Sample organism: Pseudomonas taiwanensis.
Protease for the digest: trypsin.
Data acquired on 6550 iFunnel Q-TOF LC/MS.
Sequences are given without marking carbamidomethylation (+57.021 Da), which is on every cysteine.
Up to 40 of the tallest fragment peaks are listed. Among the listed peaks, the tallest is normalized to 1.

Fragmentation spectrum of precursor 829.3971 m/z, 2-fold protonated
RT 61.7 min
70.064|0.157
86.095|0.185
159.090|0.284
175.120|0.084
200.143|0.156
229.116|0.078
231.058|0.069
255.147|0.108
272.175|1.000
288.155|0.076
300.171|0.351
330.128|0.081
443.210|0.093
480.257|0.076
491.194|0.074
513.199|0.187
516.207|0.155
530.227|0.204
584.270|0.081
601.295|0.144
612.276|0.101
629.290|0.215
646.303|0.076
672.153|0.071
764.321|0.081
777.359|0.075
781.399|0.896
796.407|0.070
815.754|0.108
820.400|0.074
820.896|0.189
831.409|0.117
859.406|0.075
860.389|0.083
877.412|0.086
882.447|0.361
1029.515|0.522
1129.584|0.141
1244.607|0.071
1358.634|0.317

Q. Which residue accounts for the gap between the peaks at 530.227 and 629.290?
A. Here the gap is 99.063, a match for valine (V) with its residue mass of 99.068.

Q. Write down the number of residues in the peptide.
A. 14 residues.

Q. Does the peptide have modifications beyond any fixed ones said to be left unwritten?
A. No modifications to list.

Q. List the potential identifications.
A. WIDDVFTPGFAYAR, probability 0.99

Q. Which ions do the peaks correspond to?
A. 70.064 -> P immonium | 86.095 -> L/I immonium | 159.090 -> W immonium | 175.120 -> y1 | 272.175 -> a2 | 300.171 -> b2 | 330.128 -> int(DDV) | 480.257 -> y4 | 530.227 -> b4 | 601.295 -> a5 | 629.290 -> b5 | 781.399 -> y7 | 820.400 -> prec-H2O^2 | 820.896 -> prec-NH3^2 | 859.406 -> b7-H2O | 877.412 -> b7 | 882.447 -> y8 | 1029.515 -> y9 | 1358.634 -> y12

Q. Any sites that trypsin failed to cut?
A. None.

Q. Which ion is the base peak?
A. You are looking at a2 at m/z 272.175, which corresponds to the first 2 residues (WI), charge 1+, minus CO.

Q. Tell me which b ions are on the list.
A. b2, b4, b5 and b7.

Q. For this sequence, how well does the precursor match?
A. The theoretical value, m/z 829.4041, yields a relative error of -8.4 ppm.